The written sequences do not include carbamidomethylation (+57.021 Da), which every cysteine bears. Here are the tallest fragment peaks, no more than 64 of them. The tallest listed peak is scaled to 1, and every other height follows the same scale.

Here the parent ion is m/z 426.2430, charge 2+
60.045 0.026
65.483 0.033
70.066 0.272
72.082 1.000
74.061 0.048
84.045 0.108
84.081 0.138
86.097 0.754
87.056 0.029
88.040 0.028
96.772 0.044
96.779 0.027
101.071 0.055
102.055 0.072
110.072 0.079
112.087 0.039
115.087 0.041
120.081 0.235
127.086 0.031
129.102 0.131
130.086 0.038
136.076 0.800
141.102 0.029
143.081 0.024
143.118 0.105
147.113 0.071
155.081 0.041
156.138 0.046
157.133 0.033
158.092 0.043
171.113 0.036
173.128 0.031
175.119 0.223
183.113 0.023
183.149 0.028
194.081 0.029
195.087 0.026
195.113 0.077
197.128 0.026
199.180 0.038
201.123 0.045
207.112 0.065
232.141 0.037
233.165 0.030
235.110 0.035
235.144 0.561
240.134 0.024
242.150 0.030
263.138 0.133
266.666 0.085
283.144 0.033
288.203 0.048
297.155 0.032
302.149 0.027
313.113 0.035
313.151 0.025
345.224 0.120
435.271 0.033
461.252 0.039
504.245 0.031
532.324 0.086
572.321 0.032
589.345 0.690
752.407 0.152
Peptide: VYGPFLR
P(correct): 99%
Other candidates: none
Mods: none
Chemical formula: C42H62N10O9
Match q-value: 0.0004
Measured neutral mass: 850.471 Da
Order not fixed by the main ion series: none
Identified fragments: imm P 70.066, imm V 72.082, imm L/I 86.097, imm R-NH3 112.087, imm F 120.081, int GP-CO 127.086, imm Y 136.076, int GP 155.081, y(1)-NH3 158.092, y(1) 175.119, a(2) 235.144, b(2) 263.138, y(4) 2+ 266.666, y(2) 288.203, b(3)-H2O 302.149, y(3) 435.271, y(4) 532.324, y(5)-NH3 572.321, y(5) 589.345, y(6) 752.407

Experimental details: Sample conditions: organism: Synechococcus; treatment: cyanophage infection. Cleavage enzyme: trypsin. Instrument: Q Exactive; fragmentation: HCD.